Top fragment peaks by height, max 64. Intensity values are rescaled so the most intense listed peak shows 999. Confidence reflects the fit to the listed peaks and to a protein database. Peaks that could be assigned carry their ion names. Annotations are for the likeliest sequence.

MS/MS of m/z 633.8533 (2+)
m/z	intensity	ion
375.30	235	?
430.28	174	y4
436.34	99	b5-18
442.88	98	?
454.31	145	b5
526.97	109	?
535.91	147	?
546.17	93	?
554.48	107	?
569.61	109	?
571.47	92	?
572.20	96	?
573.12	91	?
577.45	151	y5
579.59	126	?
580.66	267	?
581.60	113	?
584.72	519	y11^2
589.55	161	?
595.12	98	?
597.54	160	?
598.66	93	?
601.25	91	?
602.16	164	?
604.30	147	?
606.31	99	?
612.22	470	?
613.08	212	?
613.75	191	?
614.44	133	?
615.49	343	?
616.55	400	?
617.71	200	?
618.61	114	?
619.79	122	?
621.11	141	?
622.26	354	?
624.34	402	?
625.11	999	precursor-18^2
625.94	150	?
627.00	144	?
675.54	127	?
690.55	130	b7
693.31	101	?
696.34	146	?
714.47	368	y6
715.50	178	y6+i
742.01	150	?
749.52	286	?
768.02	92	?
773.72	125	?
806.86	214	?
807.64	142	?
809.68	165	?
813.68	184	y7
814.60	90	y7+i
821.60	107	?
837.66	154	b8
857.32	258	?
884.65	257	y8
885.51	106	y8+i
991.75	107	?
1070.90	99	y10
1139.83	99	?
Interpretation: VPSVAVHFSPAR [99%]
Mods: none
Molecular formula: C58H91N17O15
Mass error: +3.1 ppm
Bond coverage: 7 of 11
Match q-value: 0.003
From protein: Peroxin/Ferlin domain-containing protein (SELMODRAFT_447723, D8T1T1)
Residues the ladder does not order: S3-V4, S9-R12

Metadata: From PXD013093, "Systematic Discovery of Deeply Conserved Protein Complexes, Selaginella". The biological source of the sample is Selaginella moellendorffii. Conditions of this sample: run type: fraction series; material: green tissue; extract: native protein extract, size exclusion chromatography; fraction: SEC fraction 05. Protease for the digest: trypsin. These spectra were measured on Orbitrap Fusion Lumos. Expect fragment mass errors of up to 0.5 m/z.